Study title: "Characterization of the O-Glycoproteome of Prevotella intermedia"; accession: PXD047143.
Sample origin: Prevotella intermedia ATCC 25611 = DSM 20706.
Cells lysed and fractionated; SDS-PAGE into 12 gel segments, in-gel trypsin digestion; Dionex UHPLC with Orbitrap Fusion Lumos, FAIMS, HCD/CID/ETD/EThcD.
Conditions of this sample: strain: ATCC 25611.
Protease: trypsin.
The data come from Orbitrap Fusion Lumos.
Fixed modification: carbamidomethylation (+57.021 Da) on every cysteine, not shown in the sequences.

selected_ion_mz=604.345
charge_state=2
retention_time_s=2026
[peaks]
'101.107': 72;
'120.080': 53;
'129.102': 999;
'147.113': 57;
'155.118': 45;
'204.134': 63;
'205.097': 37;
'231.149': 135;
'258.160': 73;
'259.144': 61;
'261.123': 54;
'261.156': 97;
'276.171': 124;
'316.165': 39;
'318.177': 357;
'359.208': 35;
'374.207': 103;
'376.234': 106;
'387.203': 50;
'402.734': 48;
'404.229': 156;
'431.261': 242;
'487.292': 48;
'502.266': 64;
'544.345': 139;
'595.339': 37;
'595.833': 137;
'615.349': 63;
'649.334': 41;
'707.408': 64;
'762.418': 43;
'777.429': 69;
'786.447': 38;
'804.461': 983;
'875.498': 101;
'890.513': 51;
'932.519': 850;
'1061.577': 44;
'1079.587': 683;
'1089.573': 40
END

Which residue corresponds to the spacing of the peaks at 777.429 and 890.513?
Observed difference: 113.084. Matching residue: leucine or isoleucine (L/I). Residue mass: 113.084.

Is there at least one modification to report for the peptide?
No reportable modification.

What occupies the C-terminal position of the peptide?
K, that is, lysine.

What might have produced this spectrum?
KFGAPYLLGGGK (99%)

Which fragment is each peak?
y1-H2O 129.102
y8 804.461
y10 932.519
y11 1079.587
y4 318.177
y5 431.261
b4 404.229
y6 544.345
parent-NH3^2 595.833
b2 276.171
a4 376.234
internal PYL 374.207
y9 875.498
y3 261.156
b2-H2O 258.160
a1 101.107
b7 777.429
y7 707.408
y2 204.134
b2-NH3 259.144
y1 147.113
internal PY 261.123
imm(F) 120.080
b8 890.513
b4-NH3 387.203
y8^2 402.734
internal PYLL 487.292
b11 1061.577
b3-NH3 316.165
internal FG 205.097
parent-H2O^2 595.339

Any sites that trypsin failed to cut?
Missed cleavage count: 1; located after K1.

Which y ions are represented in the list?
y1, y2, y3, y4, y5, y6, y7, y8, y9, y10 and y11.